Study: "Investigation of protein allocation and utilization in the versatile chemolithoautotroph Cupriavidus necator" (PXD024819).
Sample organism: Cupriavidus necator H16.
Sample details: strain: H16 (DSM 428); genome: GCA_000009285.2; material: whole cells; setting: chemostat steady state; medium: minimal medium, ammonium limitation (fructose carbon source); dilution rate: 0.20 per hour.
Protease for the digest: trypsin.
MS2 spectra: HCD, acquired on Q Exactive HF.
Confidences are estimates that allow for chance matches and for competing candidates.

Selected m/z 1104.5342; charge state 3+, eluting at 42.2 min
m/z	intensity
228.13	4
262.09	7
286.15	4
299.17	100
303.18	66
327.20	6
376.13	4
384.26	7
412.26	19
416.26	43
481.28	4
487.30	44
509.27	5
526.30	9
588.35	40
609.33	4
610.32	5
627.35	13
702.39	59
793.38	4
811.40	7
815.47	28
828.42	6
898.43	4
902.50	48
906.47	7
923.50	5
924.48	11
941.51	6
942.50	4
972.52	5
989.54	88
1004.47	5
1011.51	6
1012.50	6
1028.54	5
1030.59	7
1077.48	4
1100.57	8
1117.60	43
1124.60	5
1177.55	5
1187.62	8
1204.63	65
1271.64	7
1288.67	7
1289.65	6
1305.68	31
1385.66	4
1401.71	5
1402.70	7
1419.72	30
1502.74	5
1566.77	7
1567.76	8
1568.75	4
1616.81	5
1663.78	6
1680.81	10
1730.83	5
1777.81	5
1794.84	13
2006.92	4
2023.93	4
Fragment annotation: b3 = 299.17, y9 = 989.54, y2 = 303.18, y11 = 1204.63, y6 = 702.39, y8 = 902.50, y4 = 487.30, y3 = 416.26, y10 = 1117.60, y5 = 588.35, y12 = 1305.68, y13 = 1419.72, y7 = 815.47, b4 = 412.26, b6 = 627.35, y16 = 1794.84, b9-NH3 = 924.48, y15 = 1680.81, b5 = 526.30, y14 13C = 1567.76, y10-NH3 = 1100.57, b12 = 1288.67, y14 = 1566.77, a4 = 384.26, b8-NH3 = 811.40, int(NM[Oxidation]) = 262.09, y13-NH3 = 1402.70, b10-NH3 = 1011.51, b8 = 828.42, b9 = 941.51, y15-NH3 = 1663.78, int(VIN) = 327.20, b11-NH3 = 1124.60, b9-H2O = 923.50, y16-NH3 = 1777.81, y21-NH3(2+) = 1177.55, y9-NH3 = 972.52, y16-CH4SO = 1730.83, b6-NH3 = 610.32, y13-H2O = 1401.71, b10 = 1028.54, y15-CH4SO = 1616.81, b5-NH3 = 509.27, y19-NH3(2+) = 1077.48, int(QV) = 228.13, y18 = 2023.93, int(NNM[Oxidation]) = 376.13, b6-H2O = 609.33, b18 = 2006.92, y2-NH3 = 286.15
Top hit: AQVINTNSLSLM[Oxidation]TQNNM[Oxidation]NTSQSSLNTAIQR
Confidence: 99%
Modified residues: oxidation on M12 and oxidation on M17
Molecular formula: C132H227N43O52S2
Matched intensity: 92%
Bond coverage: 23 of 29
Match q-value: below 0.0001
From protein: Flagellin (fliC, Q0JYN2)
Residues: 2-31
Precursor neutral mass: 3310.581 Da
Order taken from the database: A1-V3, N7-S8, L11-M12, T13-Q14, Q29-R30